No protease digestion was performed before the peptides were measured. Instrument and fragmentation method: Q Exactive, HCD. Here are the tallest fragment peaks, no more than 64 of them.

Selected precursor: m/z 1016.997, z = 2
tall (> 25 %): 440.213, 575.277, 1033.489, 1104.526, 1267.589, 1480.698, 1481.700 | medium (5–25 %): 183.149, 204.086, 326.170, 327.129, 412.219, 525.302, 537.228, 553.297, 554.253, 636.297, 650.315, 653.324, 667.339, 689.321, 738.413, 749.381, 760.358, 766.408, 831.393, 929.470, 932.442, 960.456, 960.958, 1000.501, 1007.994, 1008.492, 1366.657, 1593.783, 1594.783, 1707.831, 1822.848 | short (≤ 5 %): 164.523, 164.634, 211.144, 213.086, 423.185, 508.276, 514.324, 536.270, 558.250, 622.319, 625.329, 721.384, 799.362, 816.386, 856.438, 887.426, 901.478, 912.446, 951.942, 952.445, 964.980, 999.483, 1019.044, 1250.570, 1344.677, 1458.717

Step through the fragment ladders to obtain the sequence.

Precursor m/z 1016.997, charge 2+, neutral mass 2031.979 Da.

We read the y series from the C-terminus, starting from water plus a proton (19.018):
y? 575.277: +556.259 = a stretch that the mass alone does not identify
y? 689.321: +114.044 = N
y? 760.358: +71.037 = A
y? 831.393: +71.035 = A
y? 932.442: +101.049 = T
y? 1033.489: +101.047 = T
y? 1104.526: +71.037 = A
y? 1267.589: +163.063 = Y
y? 1366.657: +99.068 = V
y? 1480.698: +114.041 = N
y? 1593.783: +113.085 = L/I
y? 1707.831: +114.048 = N
y? 1822.848: +115.017 = D
Remaining mass between the last y ion and MH+: 210.14 = tentatively L/I + P, order unknown

Start at 1.007 (a proton) and follow the b series from the N-terminus:
b2 211.144: +210.137 = tentatively L/I + P, order unknown
b3 326.170: +115.026 = D
b4 440.213: +114.043 = N
b5 553.297: +113.084 = L/I
b6 667.339: +114.042 = N
b7 766.408: +99.069 = V
b8 929.470: +163.062 = Y
b9 1000.501: +71.031 = A
b? 1344.677: +344.176 = a stretch that the mass alone does not identify
b? 1458.717: +114.040 = N
The last b ion falls 556.26 short of MH+ minus water, which corresponds to a stretch that the mass alone does not identify

Sequence with mass gaps: <gap 210.137>DNLNVYATTAAN<gap 556.259>. I and L are not distinguished.

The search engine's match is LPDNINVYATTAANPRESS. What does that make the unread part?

210.137 = LP (calculated 210.137)
556.259 = PRESS (calculated 556.261)
Whole peptide: calculated 2031.986 Da, measured 2031.979.

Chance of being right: 99%
Annotation:
  575.277 y5
  689.321 y6
  760.358 y7
  831.393 y8
  932.442 y9
  1033.489 y10
  1104.526 y11
  1267.589 y12
  1366.657 y13
  1480.698 y14
  1593.783 y15
  1707.831 y16
  1822.848 y17
  960.456 y18^2+
  211.144 b2
  326.170 b3
  440.213 b4
  553.297 b5
  667.339 b6
  766.408 b7
  929.470 b8
  1000.501 b9
  1344.677 b13
  1458.717 b14
  856.438 b16^2+
  558.250 y5-17
  1250.570 y12-17
  951.942 y18-17^2+
  423.185 b4-17
  536.270 b5-17
  650.315 b6-17
  749.381 b7-17
  912.446 b8-17
  183.149 a2
  412.219 a4
  525.302 a5
  738.413 a7
  901.478 a8
  1007.994 parent-18^2+
  1008.492 parent-17^2+
  213.086 PD internal
  327.129 PDN internal
  554.253 PDNIN internal
  653.324 PDNINV internal
  952.445 y18-17^2+ isotope
  960.958 y18^2+ isotope
  1481.700 y14 isotope
  1594.783 y15 isotope